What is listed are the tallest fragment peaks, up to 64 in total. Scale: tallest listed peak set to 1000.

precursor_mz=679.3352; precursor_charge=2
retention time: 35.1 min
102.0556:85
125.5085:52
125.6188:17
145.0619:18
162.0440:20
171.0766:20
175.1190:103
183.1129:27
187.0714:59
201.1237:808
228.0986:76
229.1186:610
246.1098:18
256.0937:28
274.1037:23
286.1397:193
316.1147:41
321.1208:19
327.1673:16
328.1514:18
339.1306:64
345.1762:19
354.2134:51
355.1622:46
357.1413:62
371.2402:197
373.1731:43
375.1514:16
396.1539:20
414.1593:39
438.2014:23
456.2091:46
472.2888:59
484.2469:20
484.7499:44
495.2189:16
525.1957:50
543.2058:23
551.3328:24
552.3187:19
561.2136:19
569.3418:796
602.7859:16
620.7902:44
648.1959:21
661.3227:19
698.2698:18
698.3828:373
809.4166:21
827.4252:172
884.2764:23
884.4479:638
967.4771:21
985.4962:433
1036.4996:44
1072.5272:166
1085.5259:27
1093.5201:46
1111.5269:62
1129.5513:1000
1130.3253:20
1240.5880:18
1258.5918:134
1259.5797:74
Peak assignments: [(102.06, "imm E"), (145.06, "internal GS"), (175.12, "y1"), (187.07, "internal EG"), (201.12, "a2"), (228.10, "internal GST-H2O"), (229.12, "b2"), (246.11, "internal GST"), (256.09, "internal EGS-H2O"), (274.10, "internal EGS"), (286.14, "b3"), (316.11, "internal GEE"), (328.15, "internal EPT"), (345.18, "a4"), (354.21, "y3-NH3"), (355.16, "b4-H2O"), (371.24, "y3"), (373.17, "b4"), (375.15, "internal EGST"), (456.21, "b5-H2O"), (472.29, "y4"), (484.25, "y9-H2O^2"), (551.33, "y5-H2O"), (552.32, "y5-NH3"), (569.34, "y5"), (620.79, "y12-H2O^2"), (698.38, "y6"), (809.42, "y7-H2O"), (827.43, "y7"), (884.45, "y8"), (967.48, "y9-H2O"), (985.50, "y9"), (1072.53, "y10"), (1129.55, "y11"), (1240.59, "y12-H2O"), (1258.59, "y12")]
First choice: VEGSTGEEPTPVR
Estimated confidence: high
Modifications: none
Formula: C56H92N16O23
Calculated mass: 1356.6521 Da
Precursor error: +2.7 ppm
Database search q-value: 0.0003
Residues the ladder does not order: P11-V12

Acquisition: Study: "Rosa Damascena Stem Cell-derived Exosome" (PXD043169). The biological material was derived from Rosa x damascena. Proteomic profiling of exosomes derived from Rosa damascena stem cells. Exosome proteins were separated by SDS-PAGE and the gel was cut into molecular-weight fractions that were digested and analysed by LC-MS/MS. Experimental condition: material: stem cell-derived exosome; extract: SDS-PAGE in-gel tryptic digest. Enzymatic digestion was performed using trypsin. The peptides were measured on Q Exactive.